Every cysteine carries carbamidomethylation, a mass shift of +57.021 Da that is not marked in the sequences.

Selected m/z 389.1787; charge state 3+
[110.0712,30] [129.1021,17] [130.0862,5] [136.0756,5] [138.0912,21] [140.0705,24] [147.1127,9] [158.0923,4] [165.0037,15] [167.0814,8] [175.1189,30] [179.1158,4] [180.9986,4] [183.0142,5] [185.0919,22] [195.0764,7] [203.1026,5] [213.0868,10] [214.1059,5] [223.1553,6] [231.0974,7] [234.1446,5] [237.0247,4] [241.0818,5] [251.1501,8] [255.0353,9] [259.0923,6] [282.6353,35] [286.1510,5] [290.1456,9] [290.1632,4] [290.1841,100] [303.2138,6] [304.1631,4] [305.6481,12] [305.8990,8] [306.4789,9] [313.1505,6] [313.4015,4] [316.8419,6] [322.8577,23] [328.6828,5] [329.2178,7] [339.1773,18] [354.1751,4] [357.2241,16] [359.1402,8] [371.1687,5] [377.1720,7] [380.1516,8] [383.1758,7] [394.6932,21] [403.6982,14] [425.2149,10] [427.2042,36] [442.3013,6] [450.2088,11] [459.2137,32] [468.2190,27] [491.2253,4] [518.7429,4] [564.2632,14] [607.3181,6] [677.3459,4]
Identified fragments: 110.0712 imm(H); 158.0923 y1-NH3; 175.1189 y1; 203.1026 a2; 213.0868 b2-H2O; 214.1059 y3^2; 231.0974 b2; 282.6353 y4^2; 290.1456 y2; 339.1773 y5^2; 383.1758 prec-H2O^3; 394.6932 y6-H2O^2; 403.6982 y6^2; 427.2042 y3; 459.2137 y7-H2O^2; 468.2190 y7^2; 518.7429 y8^2; 564.2632 y4; 677.3459 y5
Likeliest peptide: ETEELHHDR
Match confidence: 99%
Close rivals: none
Modified residues: none; Chemical formula: C47H72N16O19; Calculated monoisotopic mass: 1164.5160 Da; Bonds covered: 8 of 8; Species: Homo sapiens

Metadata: Origin (species): Homo sapiens. Recorded for this sample: strain: K562; material: whole cells; treatment: in vivo crosslinking with DSBSO; dose: 2 mM DSBSO; extract: DBCO bead affinity enrichment of crosslinked peptides, size exclusion fractionation; fraction: SEC fraction 10. Digestion was done with trypsin. How were the spectra acquired? On Orbitrap Eclipse, using HCD.